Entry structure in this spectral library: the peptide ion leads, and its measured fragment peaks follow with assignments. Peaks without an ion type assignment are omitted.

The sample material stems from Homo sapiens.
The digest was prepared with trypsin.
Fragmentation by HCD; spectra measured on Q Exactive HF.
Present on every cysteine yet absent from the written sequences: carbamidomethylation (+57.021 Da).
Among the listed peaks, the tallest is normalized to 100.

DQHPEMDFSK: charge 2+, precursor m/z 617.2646
{120.081, 48%} F immonium
{129.102, 61%} y1-H2O
{130.086, 22%} y1-NH3
{147.113, 42%} y1
{199.108, 22%} internal PE-CO
{227.103, 31%} internal PE
{234.145, 17%} y2
{244.090, 9%} b2
{363.141, 28%} b3-H2O
{381.152, 52%} b3
{381.213, 18%} y3
{473.170, 15%} internal PEMD
{486.715, 10%} y8-H2O^2
{495.720, 25%} y8^2
{551.237, 11%} y9-NH3^2
{627.280, 10%} y5
{853.378, 100%} y7
{990.432, 8%} y8
ID confidence: 99%